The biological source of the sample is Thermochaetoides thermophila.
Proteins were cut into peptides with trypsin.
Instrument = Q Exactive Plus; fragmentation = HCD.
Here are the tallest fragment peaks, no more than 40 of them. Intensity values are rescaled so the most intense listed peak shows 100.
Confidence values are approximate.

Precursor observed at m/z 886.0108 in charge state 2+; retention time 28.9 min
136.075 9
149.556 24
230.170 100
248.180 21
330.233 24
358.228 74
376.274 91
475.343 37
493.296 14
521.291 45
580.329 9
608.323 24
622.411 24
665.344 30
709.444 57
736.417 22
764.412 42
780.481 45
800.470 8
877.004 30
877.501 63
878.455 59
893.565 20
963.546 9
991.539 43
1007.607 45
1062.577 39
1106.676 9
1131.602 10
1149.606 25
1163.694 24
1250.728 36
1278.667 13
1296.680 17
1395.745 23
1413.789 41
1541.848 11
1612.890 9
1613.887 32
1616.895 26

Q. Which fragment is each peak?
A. {"y1": 376.274, "y2": 475.343, "y3": 622.411, "y4": 709.444, "y5": 780.481, "y6": 893.565, "y7": 1007.607, "y8": 1106.676, "y9": 1163.694, "y10": 1250.728, "y11": 1413.789, "b1": 358.228, "b2": 521.291, "b3": 608.323, "b4": 665.344, "b5": 764.412, "b6": 878.455, "b7": 991.539, "b8": 1062.577, "b9": 1149.606, "b10": 1296.680, "b11": 1395.745, "b9-H2O": 1131.602, "b10-H2O": 1278.667, "a1": 330.233, "a2": 493.296, "a3": 580.329, "a5": 736.417, "a7": 963.546, "p-H2O^2": 877.004, "p-NH3^2": 877.501, "imm(Y)": 136.075, "whole tag": 230.170}

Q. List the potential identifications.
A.
  (tmt)-QYSGVNLASFVK(tmt): 99%

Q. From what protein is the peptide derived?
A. Histidine biosynthesis trifunctional protein (CTHT_0060690, G0SF38, Chaetomium thermophilum), residues 813 to 824.

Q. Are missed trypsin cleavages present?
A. Count: 0.